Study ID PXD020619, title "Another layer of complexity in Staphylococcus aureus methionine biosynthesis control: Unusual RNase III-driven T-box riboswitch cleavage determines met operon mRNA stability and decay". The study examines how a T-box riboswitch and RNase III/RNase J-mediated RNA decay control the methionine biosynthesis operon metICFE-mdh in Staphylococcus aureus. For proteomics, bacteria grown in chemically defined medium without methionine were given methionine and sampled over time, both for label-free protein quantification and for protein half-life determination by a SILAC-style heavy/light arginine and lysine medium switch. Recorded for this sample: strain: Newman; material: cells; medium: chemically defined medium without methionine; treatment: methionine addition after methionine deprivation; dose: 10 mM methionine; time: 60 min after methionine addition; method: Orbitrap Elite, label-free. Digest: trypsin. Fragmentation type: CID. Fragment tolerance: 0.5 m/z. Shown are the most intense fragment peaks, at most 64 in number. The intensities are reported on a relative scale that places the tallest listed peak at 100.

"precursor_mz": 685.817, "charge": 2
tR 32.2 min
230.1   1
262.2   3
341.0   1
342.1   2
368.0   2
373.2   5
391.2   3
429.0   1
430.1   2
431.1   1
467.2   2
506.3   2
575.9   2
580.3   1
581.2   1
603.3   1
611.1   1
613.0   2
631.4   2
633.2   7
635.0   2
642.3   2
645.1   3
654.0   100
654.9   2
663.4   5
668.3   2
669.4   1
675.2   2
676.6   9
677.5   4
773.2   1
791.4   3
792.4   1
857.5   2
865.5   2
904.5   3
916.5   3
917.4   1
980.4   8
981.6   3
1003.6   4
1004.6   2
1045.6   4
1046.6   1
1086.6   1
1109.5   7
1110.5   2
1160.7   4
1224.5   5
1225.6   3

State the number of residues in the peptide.
The peptide is 10 residues long.

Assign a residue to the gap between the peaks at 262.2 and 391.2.
For a gap of 129.0, the match is glutamate (E), with residue mass 129.0.

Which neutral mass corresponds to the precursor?
The expression (m/z − 1.00728) × 2 evaluates to 1369.619 Da.

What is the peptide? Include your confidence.
- [Carbamidomethyl]-YM[Oxidation]VIREDEDK | probable, 90%

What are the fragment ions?
262.2 (y2+) | 391.2 (y3+) | 506.3 (y4+) | 791.4 (y6+) | 904.5 (y7+) | 1003.6 (y8+) | 368.0 (b2+) | 865.5 (b6+) | 980.4 (b7+) | 1109.5 (b8+) | 1224.5 (b9+) | 373.2 (y3-H2O+) | 676.6 (precursor-H2O++) | 792.4 (y6+ 13C) | 981.6 (b7+ 13C) | 1004.6 (y8+ 13C) | 1110.5 (b8+ 13C) | 1225.6 (b9+ 13C)

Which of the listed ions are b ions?
b2, b6, b7, b8 and b9.